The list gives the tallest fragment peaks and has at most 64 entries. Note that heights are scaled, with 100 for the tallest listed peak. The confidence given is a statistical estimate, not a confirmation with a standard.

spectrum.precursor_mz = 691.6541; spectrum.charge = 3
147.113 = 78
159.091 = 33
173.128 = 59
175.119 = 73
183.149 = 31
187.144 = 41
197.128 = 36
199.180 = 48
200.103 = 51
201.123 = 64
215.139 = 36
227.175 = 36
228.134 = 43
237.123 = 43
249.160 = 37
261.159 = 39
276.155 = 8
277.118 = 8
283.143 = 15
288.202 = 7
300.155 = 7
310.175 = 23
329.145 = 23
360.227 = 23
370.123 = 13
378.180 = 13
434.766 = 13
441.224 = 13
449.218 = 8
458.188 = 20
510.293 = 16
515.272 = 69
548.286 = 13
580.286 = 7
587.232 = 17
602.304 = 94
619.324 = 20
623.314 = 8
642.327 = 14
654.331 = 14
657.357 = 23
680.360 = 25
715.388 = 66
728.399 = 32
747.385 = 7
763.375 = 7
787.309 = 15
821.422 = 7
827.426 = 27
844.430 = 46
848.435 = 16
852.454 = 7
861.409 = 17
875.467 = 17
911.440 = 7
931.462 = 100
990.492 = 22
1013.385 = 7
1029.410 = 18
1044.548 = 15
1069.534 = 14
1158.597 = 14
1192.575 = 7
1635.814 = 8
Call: AQEEEAEQNLSELSGPWR (confident)
Modified residues: none
Formula: C87H133N25O34
Precursor mass error: -2.0 ppm
Backbone bonds with an ion: 13 of 17
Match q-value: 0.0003
Ion assignments:
159.091  imm. W
175.119  y1+
200.103  b2+
329.145  b3+
441.224  y3-NH3+
458.188  b4+
515.272  y4+
587.232  b5+
602.304  y5+
715.388  y6+
787.309  b7+
844.430  y7+
931.462  y8+
1029.410  b9+
1044.548  y9+
1158.597  y10+

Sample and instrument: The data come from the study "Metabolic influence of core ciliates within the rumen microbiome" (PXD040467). Material from Bos taurus was analysed. Recorded for this sample: material: rumen fluid; extract: SDS lysate, in-gel tryptic digest. The proteins had been digested by trypsin. Tandem mass spectra were obtained on Q Exactive HF.